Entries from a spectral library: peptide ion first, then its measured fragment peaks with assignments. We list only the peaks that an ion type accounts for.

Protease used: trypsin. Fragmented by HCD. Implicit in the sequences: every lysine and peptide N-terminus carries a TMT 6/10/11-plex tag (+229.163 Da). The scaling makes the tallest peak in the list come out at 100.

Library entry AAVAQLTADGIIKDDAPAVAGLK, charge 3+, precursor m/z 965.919
230.173 100 = intact tag
273.214 16 = a1
301.210 41 = b1
344.253 14 = a2
372.249 72 = b2
376.280 56 = y1
443.323 14 = a3
471.318 75 = b3
489.365 13 = y2
542.356 48 = b4
546.388 46 = y3
617.425 47 = y4
642.418 7 = a5
670.416 54 = b5
716.493 13 = y5
771.977 14 = y11²⁺
783.500 36 = b6
787.530 7 = y6
828.519 12 = y12²⁺
829.021 13 = y12²⁺ 13C
856.038 14 = b13²⁺
856.541 16 = b13²⁺ 13C
884.585 61 = y7
913.568 79 = y14²⁺
955.625 60 = y8
959.916 16 = p-H2O³⁺
971.066 67 = b15²⁺
1006.588 41 = b16²⁺
1057.131 16 = y17²⁺
1070.624 61 = b9
1090.636 8 = b18²⁺
1091.133 12 = b18²⁺ 13C
1113.673 13 = y18²⁺
1127.643 15 = b10
1140.169 10 = b19²⁺
1169.194 5 = y19-NH3²⁺
1175.689 9 = b20²⁺
1177.695 8 = y19²⁺
1185.682 18 = y10
1204.704 9 = y20-NH3²⁺
1213.220 22 = y20²⁺
1240.729 11 = b11
1262.754 6 = y21²⁺
1298.276 6 = y22²⁺
1298.781 12 = y22²⁺ 13C
1353.810 7 = b12
How sure: almost certain, 99%

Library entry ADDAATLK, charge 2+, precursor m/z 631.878
230.172 100 = intact tag
273.214 13 = a1
301.209 15 = b1
302.100 5 = int(DDA)
376.279 47 = y1
416.239 35 = b2
489.365 15 = y2
531.267 82 = b3
574.309 4 = a4
590.413 17 = y3
602.304 23 = b4
622.872 11 = p-H2O²⁺
645.346 8 = a5
661.451 10 = y4
673.341 26 = b5
732.488 30 = y5
746.394 5 = a6
756.379 9 = b6-H2O
774.389 19 = b6
847.517 13 = y6
859.479 3 = a7
869.467 5 = b7-H2O
887.476 11 = b7
962.543 10 = y7
How sure: almost certain, 99%

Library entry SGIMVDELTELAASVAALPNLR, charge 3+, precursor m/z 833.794
102.055 17 = Imm-E
175.119 17 = y1
212.103 10 = int(PN)
213.087 7 = int(TE-H2O)
215.103 7 = int(VD)
230.170 23 = intact tag
231.098 13 = int(TE)
245.076 20 = int(DE)
325.186 10 = int(LPN)
329.180 5 = int(AASV)
385.218 4 = y3-NH3
482.272 22 = y4-NH3
487.307 18 = b3
499.298 90 = y4
612.381 35 = y5
618.347 37 = b4
683.418 56 = y6
717.415 47 = b5
754.455 100 = y7
853.525 31 = y8
940.555 54 = y9
961.484 92 = b7
1011.595 50 = y10
1074.571 43 = b8
1082.631 34 = y11
1157.610 13 = b9-H2O
1175.617 15 = b9
1195.711 11 = y12
1304.661 26 = b10
How sure: highly likely, 90%

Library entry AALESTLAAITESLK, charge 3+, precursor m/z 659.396
102.055 5 = Imm-E
157.133 6 = int(AL-CO)
185.128 5 = int(AL)
187.144 4 = int(TL-CO)
197.128 4 = int(TL-H2O)
203.102 6 = int(TE-CO)
215.139 10 = int(TL)
230.170 18 = intact tag
231.097 12 = int(TE)
268.164 5 = int(TLA-H2O)
286.175 7 = int(TLA)
300.118 6 = int(EST-H2O)
301.206 3 = b1
318.128 4 = int(EST)
372.244 10 = b2
376.275 96 = y1
394.739 3 = y5-H2O²⁺
485.328 18 = b3
489.359 49 = y2
558.381 4 = y3-H2O
576.391 86 = y3
614.370 25 = b4
653.388 4 = p-H2O³⁺
683.391 13 = b5-H2O
687.423 8 = y4-H2O
701.402 16 = b5
705.433 55 = y4
774.452 5 = a6
784.438 51 = b6-H2O
788.472 7 = y5-H2O
802.449 65 = b6
806.480 100 = y5
897.523 9 = b7-H2O
915.534 25 = b7
919.565 21 = y6
986.572 36 = b8
990.602 13 = y7
1057.608 50 = b9
1061.641 6 = y8
1170.695 8 = b10
How sure: almost certain, 99%

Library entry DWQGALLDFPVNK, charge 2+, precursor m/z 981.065
120.082 9 = Imm-F
159.093 5 = Imm-W
169.135 5 = int(PV-CO)
197.130 6 = int(PV)
230.172 100 = intact tag
345.201 61 = b1
376.280 25 = y1
490.325 26 = y2
503.287 14 = a2
531.282 20 = b2
589.395 4 = y3
631.348 10 = a3
659.342 22 = b3
686.447 38 = y4
716.364 22 = b4
759.407 15 = a5
787.402 35 = b5
833.518 26 = y5
872.491 5 = a6
900.486 24 = b6
948.548 7 = y6
972.551 3 = p-NH3²⁺
1013.574 9 = b7
1061.637 6 = y7
1111.582 3 = b8-NH3
1128.604 35 = b8
1174.727 4 = y8
1275.672 6 = b9
1302.766 4 = y10
How sure: almost certain, 99%